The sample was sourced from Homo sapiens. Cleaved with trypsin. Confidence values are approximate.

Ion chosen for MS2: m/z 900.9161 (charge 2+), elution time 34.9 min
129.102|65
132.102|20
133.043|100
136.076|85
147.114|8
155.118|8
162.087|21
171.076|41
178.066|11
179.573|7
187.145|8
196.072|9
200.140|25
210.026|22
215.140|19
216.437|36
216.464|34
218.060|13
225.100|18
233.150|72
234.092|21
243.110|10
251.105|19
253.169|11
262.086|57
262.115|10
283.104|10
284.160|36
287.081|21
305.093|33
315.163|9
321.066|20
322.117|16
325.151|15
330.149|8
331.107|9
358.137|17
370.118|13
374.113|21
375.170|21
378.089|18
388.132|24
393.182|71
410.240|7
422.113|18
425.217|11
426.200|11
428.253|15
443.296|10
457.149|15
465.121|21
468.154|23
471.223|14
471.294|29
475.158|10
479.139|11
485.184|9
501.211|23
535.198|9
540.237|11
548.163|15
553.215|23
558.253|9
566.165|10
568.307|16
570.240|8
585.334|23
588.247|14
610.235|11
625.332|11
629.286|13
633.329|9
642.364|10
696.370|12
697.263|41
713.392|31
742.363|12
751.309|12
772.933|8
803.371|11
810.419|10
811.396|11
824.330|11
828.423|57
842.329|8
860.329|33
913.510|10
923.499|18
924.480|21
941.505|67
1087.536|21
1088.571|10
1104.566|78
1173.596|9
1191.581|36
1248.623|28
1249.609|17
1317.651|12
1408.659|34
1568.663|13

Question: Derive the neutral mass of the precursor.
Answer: 1799.818 Da, the result of (m/z minus 1.00728) times 2.

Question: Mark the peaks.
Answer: 132.102: y1, 233.150: y2, 393.182: y3, 553.215: y4, 610.235: y5, 697.263: y6, 860.329: y7, 200.140: b2, 471.294: b5, 585.334: b6, 642.364: b7, 713.392: b8, 828.423: b9, 941.505: b10, 1104.566: b11, 1191.581: b12, 1248.623: b13, 1408.659: b14, 1568.663: b15, 215.140: y2-H2O, 375.170: y3-H2O, 535.198: y4-H2O, 842.329: y7-H2O, 253.169: b3-H2O, 568.307: b6-NH3, 625.332: b7-NH3, 696.370: b8-NH3, 810.419: b9-H2O, 811.396: b9-NH3, 923.499: b10-H2O, 924.480: b10-NH3, 1087.536: b11-NH3, 1173.596: b12-H2O, 443.296: a5, 913.510: a10, 218.060: internal-GC[Carbamidomethyl], 234.092: internal-C[Carbamidomethyl]T-CO, 243.110: internal-NGA, 251.105: internal-YS, 262.086: internal-C[Carbamidomethyl]T, 287.081: internal-SGC[Carbamidomethyl]-H2O, 305.093: internal-SGC[Carbamidomethyl], 358.137: internal-NGAD, 378.089: internal-GC[Carbamidomethyl]C[Carbamidomethyl], 465.121: internal-SGC[Carbamidomethyl]C[Carbamidomethyl], 468.154: internal-YSGC[Carbamidomethyl], 479.139: internal-GC[Carbamidomethyl]C[Carbamidomethyl]T, 133.043: immonium C(cam), 136.076: immonium Y

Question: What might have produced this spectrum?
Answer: AKASLNGADIYSGC[Carbamidomethyl]C[Carbamidomethyl]TL
Probability correct: 0.98

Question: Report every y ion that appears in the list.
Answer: y1, y2, y3, y4, y5, y6 and y7.

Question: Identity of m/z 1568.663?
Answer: m/z 1568.663 represents b15, namely the first 15 residues (AKASLNGADIYSGCC), charge 1+.

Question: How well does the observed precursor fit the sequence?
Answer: The calculated m/z is 900.9164, so the error is -0.3 ppm.